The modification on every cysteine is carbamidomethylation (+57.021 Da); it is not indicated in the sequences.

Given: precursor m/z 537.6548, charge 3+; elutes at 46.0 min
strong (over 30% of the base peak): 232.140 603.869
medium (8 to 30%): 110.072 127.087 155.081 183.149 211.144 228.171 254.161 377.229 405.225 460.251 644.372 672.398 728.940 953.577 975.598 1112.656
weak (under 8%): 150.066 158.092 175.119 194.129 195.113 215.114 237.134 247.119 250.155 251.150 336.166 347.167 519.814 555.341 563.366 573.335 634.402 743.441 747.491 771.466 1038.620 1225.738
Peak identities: y1 +R 175.119 | y2 +G 232.140 | y3 +D 347.167 | y4 +L 460.251 | y5 +L 573.335 | y6 +A 644.372 | y7 +V 743.441 | y9 +PL 953.577 | y10^2 +R 555.341 | y11^2 +P 603.869 | y12^2 +H 672.398 | y13^2 +L 728.940 | b2 +GP 155.081 | b4 +LH 405.225 | b10 1038.620 | b10^2 519.814 | y1-NH3 158.092 | y2-NH3 215.114 | b3-H2O 250.155 | a2 127.087 | a4 377.229 | int(PL-CO) 183.149 | int(PL) 211.144 | int(LH) 251.150 | int(PR) 254.161 | int(PRPLV) 563.366 | int(PRPLVA) 634.402 | H immonium 110.072
Proposed peptide: GPLHPRPLVALLDGR [99%]
Modifications: none | Monoisotopic mass: 1609.9416 Da | Precursor mass error: +0.6 ppm | Matched intensity: 82% | Bond coverage: 12 of 14

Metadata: The sample is from Homo sapiens. The data were collected using HCD fragmentation.